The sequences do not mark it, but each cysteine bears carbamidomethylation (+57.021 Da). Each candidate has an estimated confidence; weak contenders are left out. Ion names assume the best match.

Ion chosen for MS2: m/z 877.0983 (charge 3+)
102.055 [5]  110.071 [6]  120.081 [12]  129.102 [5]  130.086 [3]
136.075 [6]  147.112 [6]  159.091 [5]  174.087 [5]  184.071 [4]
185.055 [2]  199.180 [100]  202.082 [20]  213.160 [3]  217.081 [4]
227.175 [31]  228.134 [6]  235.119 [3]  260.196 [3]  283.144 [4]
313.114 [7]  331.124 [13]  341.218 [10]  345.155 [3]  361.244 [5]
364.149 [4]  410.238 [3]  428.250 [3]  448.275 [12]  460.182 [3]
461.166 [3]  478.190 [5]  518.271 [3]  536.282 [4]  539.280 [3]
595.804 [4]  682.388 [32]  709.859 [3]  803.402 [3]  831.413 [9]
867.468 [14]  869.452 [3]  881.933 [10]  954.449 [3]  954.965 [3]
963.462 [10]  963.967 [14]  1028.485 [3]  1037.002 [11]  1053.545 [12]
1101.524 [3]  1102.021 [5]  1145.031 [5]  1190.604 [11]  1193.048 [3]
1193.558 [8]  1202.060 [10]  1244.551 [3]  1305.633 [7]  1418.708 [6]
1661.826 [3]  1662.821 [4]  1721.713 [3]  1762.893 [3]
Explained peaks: 102.055 is imm(E); 110.071 is imm(H); 120.081 is imm(F); 129.102 is y1-H2O; 130.086 is y1-NH3; 136.075 is imm(Y); 147.112 is y1; 159.091 is imm(W); 174.087 is internal NS-CO; 184.071 is internal NS-H2O; 199.180 is a2; 202.082 is internal NS; 217.081 is internal SE; 227.175 is b2; 228.134 is internal IN; 235.119 is internal PH; 260.196 is y2; 313.114 is internal NSE-H2O; 331.124 is internal NSE; 341.218 is b3; 345.155 is internal TGW; 361.244 is y3; 364.149 is internal SEF; 410.238 is b4-H2O; 428.250 is b4; 448.275 is y4; 478.190 is internal NSEF; 518.271 is y9-H2O^2; 536.282 is internal PHSTI; 539.280 is b5-H2O; 595.804 is y10^2; 682.388 is y6; 709.859 is y12^2; 831.413 is y14^2; 867.468 is y8; 881.933 is y15^2; 963.462 is y16^2; 963.967 is y16^2 isotope; 1028.485 is y17-NH3^2; 1037.002 is y17^2; 1053.545 is y9; 1101.524 is y18^2; 1102.021 is y18^2 isotope; 1145.031 is y19^2; 1190.604 is y10; 1193.048 is y20-H2O^2; 1193.558 is b10-H2O; 1202.060 is y20^2; 1305.633 is y11; 1418.708 is y12; 1661.826 is y14; 1662.821 is y14 isotope
First choice: LINSEFYTGWLDHWGQPHSTIK, secure
Modified residues: none; Chemical formula: C123H173N31O34; Mass error: -1.2 ppm; Matched intensity: 93%

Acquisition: The sample was taken from Homo sapiens. Experimental condition: run type: fraction series; strain: HCCLM3; material: cells; health: hepatocellular carcinoma; method: Q Exactive, data-dependent LC-MS/MS. Fragmentation method: HCD.